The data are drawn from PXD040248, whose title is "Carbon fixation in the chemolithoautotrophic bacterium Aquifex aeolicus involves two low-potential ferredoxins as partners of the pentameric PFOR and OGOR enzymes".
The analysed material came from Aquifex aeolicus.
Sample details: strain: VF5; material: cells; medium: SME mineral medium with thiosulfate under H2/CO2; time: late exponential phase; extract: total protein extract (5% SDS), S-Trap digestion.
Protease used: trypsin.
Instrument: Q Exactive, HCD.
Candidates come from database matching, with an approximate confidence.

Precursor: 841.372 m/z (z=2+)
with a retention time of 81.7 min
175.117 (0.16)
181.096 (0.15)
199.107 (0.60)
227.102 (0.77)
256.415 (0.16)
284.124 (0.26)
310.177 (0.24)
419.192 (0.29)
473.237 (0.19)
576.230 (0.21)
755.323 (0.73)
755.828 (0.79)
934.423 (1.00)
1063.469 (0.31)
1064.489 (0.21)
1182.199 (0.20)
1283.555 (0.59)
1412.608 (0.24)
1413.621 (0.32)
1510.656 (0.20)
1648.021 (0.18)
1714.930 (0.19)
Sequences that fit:
1. ATPEGYEPNSYYYK (firm)
Modified residues: none
Chemical formula: C78H104N16O26
Intensity explained: 80%
Bonds covered: 7 of 13
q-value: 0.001
Protein: Ornithine carbamoyltransferase (argF, O67607)
Location: 179-192
Measured neutral mass: 1680.729 Da
Termini: one end was not made by the enzyme
Annotation:
mz,ion
181.096,int TP-H2O
199.107,int TP
227.102,int PE
284.124,int PEG
310.177,y2+
473.237,y3+
576.230,int PEGYE
755.323,y12++
755.828,y12++ isotope
934.423,y7+
1063.469,y8+
1283.555,y10+
1412.608,y11+
1413.621,y11+ isotope